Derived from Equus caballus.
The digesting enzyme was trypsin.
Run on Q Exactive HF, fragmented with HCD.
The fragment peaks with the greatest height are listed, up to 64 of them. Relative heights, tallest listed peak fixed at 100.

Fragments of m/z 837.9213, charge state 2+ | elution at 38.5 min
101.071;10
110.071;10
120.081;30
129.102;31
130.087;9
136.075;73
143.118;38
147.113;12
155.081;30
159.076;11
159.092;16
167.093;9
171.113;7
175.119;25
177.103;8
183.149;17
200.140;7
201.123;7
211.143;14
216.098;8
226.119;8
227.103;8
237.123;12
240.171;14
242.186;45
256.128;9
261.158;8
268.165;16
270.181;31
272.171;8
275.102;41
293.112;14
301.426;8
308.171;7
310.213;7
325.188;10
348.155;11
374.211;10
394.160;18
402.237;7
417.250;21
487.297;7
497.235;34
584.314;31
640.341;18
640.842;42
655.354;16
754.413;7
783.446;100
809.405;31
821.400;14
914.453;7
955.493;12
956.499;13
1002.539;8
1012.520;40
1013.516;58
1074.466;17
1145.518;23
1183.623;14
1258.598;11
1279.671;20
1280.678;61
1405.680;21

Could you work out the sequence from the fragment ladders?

The precursor has m/z 837.9213 and charge 2+, which gives a neutral mass of 1673.828 Da.

y series, reading in from the C-terminus, initial value water plus a proton (19.018):
y1 175.119: +156.101 = R
y2 272.171: +97.052 = P
y 584.314: +312.143 = a gap (residues unknown)
y 655.354: +71.040 = A
y 754.413: +99.059 = V
y 914.453: +160.040 = C(+57.02)
y 1074.466: +160.013 = C(+57.02)
y 1145.518: +71.052 = A
y 1258.598: +113.080 = L/I
y 1405.680: +147.082 = F
Subtract the last y ion from the whole peptide (MH+): 269.16 = a gap (residues unknown)

b ladder (N-terminus first), start = proton (1.007):
b1 171.113: +170.106 = L/I with the terminal +57.02
b2 270.181: +99.068 = V
b3 417.250: +147.069 = F

What the steps support is (+57.02)-LVFLAC(+57.02)C(+57.02)VA<gap 312.143>PR; they leave the rest open. Leu and Ile weigh the same, so both are written L.

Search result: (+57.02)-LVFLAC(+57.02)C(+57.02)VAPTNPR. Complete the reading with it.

PTN accounts for the 312.143 gap (calc. 312.143).
Its calculated mass is 1673.838 Da, and the precursor gives 1673.828.

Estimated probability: 85%
Ions assigned: [(242.186, "a2"), (143.118, "a1"), (584.314, "y5"), (270.181, "b2"), (120.081, "F immonium"), (175.119, "y1"), (1145.518, "y10"), (417.250, "b3"), (1405.680, "y12"), (1074.466, "y9"), (268.165, "VAP internal"), (655.354, "y6"), (1258.598, "y11"), (272.171, "y2"), (171.113, "b1"), (754.413, "y7"), (914.453, "y8")]